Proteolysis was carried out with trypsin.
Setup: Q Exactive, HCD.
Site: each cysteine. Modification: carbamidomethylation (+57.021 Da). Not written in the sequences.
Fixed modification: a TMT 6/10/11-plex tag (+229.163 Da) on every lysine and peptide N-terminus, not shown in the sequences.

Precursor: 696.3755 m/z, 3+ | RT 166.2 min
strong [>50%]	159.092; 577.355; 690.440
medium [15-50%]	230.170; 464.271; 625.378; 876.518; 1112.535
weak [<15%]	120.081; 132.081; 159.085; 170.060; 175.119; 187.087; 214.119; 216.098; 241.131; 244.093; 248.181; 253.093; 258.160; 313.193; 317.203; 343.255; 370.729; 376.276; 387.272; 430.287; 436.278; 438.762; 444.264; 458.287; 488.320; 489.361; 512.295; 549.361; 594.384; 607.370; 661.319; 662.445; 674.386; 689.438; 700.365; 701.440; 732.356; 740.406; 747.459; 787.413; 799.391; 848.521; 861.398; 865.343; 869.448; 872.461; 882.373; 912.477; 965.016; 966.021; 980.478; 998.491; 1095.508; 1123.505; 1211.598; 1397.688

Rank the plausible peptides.
  SFLIWVNEEDHTRVI (prob. 99%)

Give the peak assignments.
387.272	y3
488.320	y4
625.378	y5
313.193	y5²⁺
740.406	y6
869.448	y7
998.491	y8
1112.535	y9
1211.598	y10
1397.688	y11
317.203	b1
464.271	b2
577.355	b3
690.440	b4
876.518	b5
607.370	y5-H2O
980.478	y8-H2O
1095.508	y9-NH3
436.278	a2
549.361	a3
662.445	a4
848.521	a5
214.119	internal-VN
216.098	internal-NE-CO
244.093	internal-NE
253.093	internal-DH
120.081	immonium F
159.092	immonium W
230.170	tag ion

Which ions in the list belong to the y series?
y3, y4, y5, y6, y7, y8, y9, y10 and y11.

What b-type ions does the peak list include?
b1, b2, b3, b4 and b5.

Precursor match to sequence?
The m/z calculates to 696.3756, so the error is -0.2 ppm.

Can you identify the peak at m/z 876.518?
m/z 876.518 represents b5, namely the first 5 residues (SFLIW), charge 1+.